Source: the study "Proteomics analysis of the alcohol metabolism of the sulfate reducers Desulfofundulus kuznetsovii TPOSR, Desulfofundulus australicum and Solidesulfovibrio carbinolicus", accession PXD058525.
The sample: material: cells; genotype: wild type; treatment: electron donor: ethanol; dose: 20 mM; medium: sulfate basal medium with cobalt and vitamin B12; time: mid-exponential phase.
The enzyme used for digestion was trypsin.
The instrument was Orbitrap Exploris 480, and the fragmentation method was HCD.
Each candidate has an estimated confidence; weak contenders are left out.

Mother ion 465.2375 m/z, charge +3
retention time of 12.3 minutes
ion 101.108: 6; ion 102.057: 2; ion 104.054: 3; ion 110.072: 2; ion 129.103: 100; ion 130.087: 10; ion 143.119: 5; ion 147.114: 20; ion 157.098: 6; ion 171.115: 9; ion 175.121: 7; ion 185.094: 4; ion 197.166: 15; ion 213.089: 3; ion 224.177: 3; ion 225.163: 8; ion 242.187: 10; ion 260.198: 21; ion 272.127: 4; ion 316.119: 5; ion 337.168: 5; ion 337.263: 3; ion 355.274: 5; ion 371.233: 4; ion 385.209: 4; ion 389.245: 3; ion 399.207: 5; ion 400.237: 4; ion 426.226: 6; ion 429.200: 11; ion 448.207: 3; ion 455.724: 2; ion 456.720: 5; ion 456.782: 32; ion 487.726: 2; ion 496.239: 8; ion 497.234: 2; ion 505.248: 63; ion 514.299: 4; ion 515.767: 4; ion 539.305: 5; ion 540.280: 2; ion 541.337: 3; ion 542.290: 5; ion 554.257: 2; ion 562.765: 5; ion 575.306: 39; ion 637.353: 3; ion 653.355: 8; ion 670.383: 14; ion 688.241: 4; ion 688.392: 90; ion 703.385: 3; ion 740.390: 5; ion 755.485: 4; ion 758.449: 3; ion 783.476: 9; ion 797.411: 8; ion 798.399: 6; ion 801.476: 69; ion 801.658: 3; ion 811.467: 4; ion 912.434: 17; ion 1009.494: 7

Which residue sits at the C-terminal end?
Arginine, R.

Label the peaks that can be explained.
175.121 -> y1 +R | 426.226 -> y3 +NH | 539.305 -> y4 +I | 653.355 -> y5 +N | 740.390 -> y6 +S | 797.411 -> y7 +G | 399.207 -> y7++ | 912.434 -> y8 +N[+0.9840] | 456.720 -> y8++ | 1009.494 -> y9 +P | 505.248 -> y9++ | 562.765 -> y10++ +D | 171.115 -> b2 +IG | 385.209 -> b4 +VD | 448.207 -> y8-NH3++ | 496.239 -> y9-H2O++ | 554.257 -> y10-NH3++ | 143.119 -> a2 | 242.187 -> a3 | 272.127 -> int(GVD) | 110.072 -> imm(H)

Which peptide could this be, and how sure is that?
IGVDPN[+0.9840]GSNINHR (prob. 0.99)

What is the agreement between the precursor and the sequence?
m/z calculated: 465.2321. Resulting error: +11.5 ppm.